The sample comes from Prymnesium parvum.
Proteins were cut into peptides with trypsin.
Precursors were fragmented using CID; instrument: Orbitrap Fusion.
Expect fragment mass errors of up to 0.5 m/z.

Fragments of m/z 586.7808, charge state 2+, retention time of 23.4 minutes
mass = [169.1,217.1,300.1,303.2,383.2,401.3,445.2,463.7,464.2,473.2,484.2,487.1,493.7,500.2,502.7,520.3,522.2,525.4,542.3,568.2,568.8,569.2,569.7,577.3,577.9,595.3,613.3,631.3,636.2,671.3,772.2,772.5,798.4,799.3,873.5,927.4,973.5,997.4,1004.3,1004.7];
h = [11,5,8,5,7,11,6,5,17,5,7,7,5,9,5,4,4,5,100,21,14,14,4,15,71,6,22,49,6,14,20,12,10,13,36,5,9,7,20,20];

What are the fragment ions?
b2 at 169.1; y2-NH3 at 217.1; b3 at 300.1; b4-H2O at 383.2; b4 at 401.3; y4 at 445.2; b5-H2O at 484.2; y9++ at 502.7; y5-NH3 at 525.4; y5 at 542.3; precursor-H2O++ at 577.9; b6-H2O at 613.3; b6 at 631.3; y6 at 671.3; y7 at 772.2; y8 at 873.5; y9 at 1004.7

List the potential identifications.
PAMTTEPPNSK
Confidence in the match: 0.99
Lower-ranked matches: none found

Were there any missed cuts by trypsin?
None were missed.

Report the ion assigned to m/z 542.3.
The ion y5 gives the peak at m/z 542.3; it corresponds to the last 5 residues (PPNSK), charge 1+.

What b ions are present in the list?
b2, b3, b4 and b6.

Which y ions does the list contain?
y4, y5, y6, y7, y8 and y9.